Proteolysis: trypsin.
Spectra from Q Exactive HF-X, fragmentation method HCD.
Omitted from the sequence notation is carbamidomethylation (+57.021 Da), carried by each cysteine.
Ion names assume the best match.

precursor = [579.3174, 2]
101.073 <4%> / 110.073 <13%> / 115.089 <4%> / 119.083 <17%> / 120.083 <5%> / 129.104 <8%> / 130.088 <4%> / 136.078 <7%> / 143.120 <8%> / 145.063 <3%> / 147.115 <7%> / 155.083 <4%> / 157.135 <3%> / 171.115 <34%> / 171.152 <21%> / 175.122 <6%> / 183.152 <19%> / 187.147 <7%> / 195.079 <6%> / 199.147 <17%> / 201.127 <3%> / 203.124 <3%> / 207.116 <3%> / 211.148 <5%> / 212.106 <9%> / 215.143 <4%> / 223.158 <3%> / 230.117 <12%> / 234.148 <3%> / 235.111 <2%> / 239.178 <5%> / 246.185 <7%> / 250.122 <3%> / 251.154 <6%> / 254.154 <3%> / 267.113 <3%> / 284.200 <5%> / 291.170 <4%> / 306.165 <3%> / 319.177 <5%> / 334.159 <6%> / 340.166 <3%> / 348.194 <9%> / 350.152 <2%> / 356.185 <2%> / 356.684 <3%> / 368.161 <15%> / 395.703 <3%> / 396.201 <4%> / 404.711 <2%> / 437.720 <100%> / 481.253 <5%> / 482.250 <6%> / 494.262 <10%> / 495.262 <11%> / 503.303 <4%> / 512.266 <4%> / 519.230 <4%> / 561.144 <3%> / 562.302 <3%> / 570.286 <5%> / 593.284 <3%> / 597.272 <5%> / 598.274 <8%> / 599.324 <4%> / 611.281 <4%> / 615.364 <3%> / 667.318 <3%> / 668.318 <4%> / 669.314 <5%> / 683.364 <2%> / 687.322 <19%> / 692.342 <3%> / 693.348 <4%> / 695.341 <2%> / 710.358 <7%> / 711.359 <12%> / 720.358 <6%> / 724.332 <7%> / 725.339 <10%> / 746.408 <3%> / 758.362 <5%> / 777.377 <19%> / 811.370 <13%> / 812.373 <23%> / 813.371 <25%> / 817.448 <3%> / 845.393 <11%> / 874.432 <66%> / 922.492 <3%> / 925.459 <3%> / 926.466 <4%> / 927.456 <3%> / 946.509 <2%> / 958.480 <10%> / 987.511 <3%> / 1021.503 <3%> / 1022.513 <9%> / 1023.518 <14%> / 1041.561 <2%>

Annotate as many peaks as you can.
143.120 is a_2, 171.115 is b_2, 175.122 is y_1, 212.106 is internal-PGG, 284.200 is b_3, 319.177 is y_3, 437.720 is y_9^2, 494.262 is y_10^2, 503.303 is y_5, 720.358 is y_7, 777.377 is y_8, 874.432 is y_9, 987.511 is y_10

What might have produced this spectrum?
VALPGGCAIGSR
Assignment confidence: 0.99

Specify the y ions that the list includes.
y1, y3, y5, y7, y8, y9 and y10.

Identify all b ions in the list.
b2 and b3.

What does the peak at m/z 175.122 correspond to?
m/z 175.122 is assigned as y_1, that is, the last residue (R), charge 1+.